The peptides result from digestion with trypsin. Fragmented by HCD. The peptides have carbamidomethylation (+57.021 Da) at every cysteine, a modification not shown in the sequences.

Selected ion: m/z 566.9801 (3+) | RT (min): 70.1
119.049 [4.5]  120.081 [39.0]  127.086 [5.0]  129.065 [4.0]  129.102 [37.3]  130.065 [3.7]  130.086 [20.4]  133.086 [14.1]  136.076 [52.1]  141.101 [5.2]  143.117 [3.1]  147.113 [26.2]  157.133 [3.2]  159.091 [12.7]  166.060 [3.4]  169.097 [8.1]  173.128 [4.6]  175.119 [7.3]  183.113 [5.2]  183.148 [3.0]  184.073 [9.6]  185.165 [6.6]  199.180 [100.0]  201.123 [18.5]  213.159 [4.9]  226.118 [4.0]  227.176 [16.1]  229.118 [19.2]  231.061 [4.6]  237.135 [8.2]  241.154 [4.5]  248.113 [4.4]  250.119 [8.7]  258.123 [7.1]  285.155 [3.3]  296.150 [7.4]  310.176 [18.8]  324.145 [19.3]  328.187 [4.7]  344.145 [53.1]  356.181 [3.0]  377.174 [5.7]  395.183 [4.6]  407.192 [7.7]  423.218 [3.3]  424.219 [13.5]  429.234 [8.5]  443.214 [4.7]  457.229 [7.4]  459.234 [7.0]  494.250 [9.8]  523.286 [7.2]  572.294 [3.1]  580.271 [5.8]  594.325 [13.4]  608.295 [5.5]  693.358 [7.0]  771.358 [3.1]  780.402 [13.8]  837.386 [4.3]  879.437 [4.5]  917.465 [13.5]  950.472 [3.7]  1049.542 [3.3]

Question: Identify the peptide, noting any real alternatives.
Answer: LILDDLVHWAVNYK
Reliability: 99%

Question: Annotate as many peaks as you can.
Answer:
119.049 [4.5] [?]  120.081 [39.0] [?]  127.086 [5.0] [?]  129.065 [4.0] [?]  129.102 [37.3] [y1-H2O]  130.065 [3.7] [?]  130.086 [20.4] [y1-NH3]  133.086 [14.1] [?]  136.076 [52.1] [Imm-Y]  141.101 [5.2] [?]  143.117 [3.1] [?]  147.113 [26.2] [y1]  157.133 [3.2] [?]  159.091 [12.7] [Imm-W]  166.060 [3.4] [?]  169.097 [8.1] [?]  173.128 [4.6] [?]  175.119 [7.3] [?]  183.113 [5.2] [?]  183.148 [3.0] [?]  184.073 [9.6] [?]  185.165 [6.6] [internal-LV-CO]  199.180 [100.0] [a2]  201.123 [18.5] [internal-LD-CO]  213.159 [4.9] [internal-LV]  226.118 [4.0] [?]  227.176 [16.1] [b2]  229.118 [19.2] [internal-LD]  231.061 [4.6] [internal-DD]  237.135 [8.2] [internal-VH]  241.154 [4.5] [?]  248.113 [4.4] [?]  250.119 [8.7] [?]  258.123 [7.1] [internal-WA]  285.155 [3.3] [internal-AVN]  296.150 [7.4] [internal-HW-CO]  310.176 [18.8] [y2]  324.145 [19.3] [internal-HW]  328.187 [4.7] [internal-DLV]  344.145 [53.1] [internal-LDD]  356.181 [3.0] [?]  377.174 [5.7] [?]  395.183 [4.6] [internal-HWA]  407.192 [7.7] [y3-NH3]  423.218 [3.3] [?]  424.219 [13.5] [y3]  429.234 [8.5] [?]  443.214 [4.7] [internal-DDLV]  457.229 [7.4] [internal-ILDD]  459.234 [7.0] [y7^2]  494.250 [9.8] [internal-VHWA]  523.286 [7.2] [y4]  572.294 [3.1] [?]  580.271 [5.8] [?]  594.325 [13.4] [y5]  608.295 [5.5] [?]  693.358 [7.0] [?]  771.358 [3.1] [?]  780.402 [13.8] [y6]  837.386 [4.3] [?]  879.437 [4.5] [?]  917.465 [13.5] [y7]  950.472 [3.7] [?]  1049.542 [3.3] [?]

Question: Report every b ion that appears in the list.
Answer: b2.

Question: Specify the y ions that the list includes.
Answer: y1, y2, y3, y4, y5, y6 and y7.

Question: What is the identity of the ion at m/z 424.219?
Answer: The peak at m/z 424.219 is the ion y3, which here means the last 3 residues (NYK), charge 1+.